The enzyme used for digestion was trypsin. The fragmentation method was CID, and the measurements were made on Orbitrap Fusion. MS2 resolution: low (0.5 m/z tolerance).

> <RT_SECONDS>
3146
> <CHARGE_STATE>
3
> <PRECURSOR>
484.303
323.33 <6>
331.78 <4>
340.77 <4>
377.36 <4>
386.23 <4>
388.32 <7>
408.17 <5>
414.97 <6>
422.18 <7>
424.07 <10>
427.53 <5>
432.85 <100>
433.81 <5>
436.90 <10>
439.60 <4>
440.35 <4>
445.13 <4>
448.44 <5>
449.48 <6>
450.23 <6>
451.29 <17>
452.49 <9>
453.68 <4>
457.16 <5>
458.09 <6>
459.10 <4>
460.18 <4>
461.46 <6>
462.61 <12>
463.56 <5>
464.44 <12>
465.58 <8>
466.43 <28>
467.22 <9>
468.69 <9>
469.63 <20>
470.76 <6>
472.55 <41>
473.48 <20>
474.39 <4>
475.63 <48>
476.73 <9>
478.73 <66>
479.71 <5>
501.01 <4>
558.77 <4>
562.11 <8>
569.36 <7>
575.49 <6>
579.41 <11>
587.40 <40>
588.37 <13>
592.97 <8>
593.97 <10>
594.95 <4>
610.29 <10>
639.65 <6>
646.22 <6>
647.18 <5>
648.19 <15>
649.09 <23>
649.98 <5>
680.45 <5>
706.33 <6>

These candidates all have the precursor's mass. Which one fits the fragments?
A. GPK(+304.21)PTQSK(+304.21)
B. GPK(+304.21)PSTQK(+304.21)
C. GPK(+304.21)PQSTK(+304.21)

Choose B, GPK(+304.21)PSTQK(+304.21). Matched b and y fragment ions: 6 for A, 10 for B and 7 for C.

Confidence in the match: good
Identified fragments: {"432.85": "y5 2+", "436.90": "b6 2+", "451.29": "y1", "478.73": "prec-H2O 3+", "579.41": "y2", "587.40": "b3", "588.37": "b3 isotope", "649.09": "y6 2+", "680.45": "y3"}